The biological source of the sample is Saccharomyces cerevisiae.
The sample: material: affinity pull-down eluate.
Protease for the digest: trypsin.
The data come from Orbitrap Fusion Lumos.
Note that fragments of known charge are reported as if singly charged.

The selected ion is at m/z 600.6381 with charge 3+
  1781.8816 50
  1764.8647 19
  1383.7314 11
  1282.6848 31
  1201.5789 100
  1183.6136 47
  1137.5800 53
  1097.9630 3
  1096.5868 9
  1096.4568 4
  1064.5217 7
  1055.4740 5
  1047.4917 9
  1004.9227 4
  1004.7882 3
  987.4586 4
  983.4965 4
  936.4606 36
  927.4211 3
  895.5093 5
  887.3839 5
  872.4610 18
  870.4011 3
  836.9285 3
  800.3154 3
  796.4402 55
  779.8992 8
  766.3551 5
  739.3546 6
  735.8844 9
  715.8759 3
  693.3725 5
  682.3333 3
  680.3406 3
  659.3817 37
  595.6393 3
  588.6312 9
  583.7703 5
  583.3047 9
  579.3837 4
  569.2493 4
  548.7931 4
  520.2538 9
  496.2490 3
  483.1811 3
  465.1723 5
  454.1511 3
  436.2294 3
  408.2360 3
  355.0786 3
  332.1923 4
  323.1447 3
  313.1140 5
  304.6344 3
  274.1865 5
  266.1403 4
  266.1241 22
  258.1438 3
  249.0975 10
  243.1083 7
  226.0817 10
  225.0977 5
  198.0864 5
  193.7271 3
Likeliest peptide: QNSSTVSSNVHGNTIVR - 99%
Elemental formula: C72H122N26O28
Precursor mass error: +0.2 ppm
Backbone bonds with an ion: 10 of 16
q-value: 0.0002
Protein match: Chromatin structure-remodeling complex protein RSC30 (RSC30, P38781)
Species: Saccharomyces cerevisiae
Neutral mass: 1798.892 Da
Order not shown by the fragments: Q1-N2, S8-N9, G12-I15, V16-R17
Fragment ions: 274.1865 = y(2) +VR; 659.3817 = y(6); 796.4402 = y(7) +H; 895.5093 = y(8) +V; 1096.5868 = y(10) +SN; 548.7931 = y(10)(2+); 1183.6136 = y(11) +S; 1282.6848 = y(12) +V; 1383.7314 = y(13) +T; 735.8844 = y(14)(2+) +S; 243.1083 = b(2) +QN; 583.3047 = y(11)-H2O(2+); 225.0977 = b(2)-H2O; 226.0817 = b(2)-NH3; 313.1140 = b(3)-NH3; 887.3839 = b(9)-H2O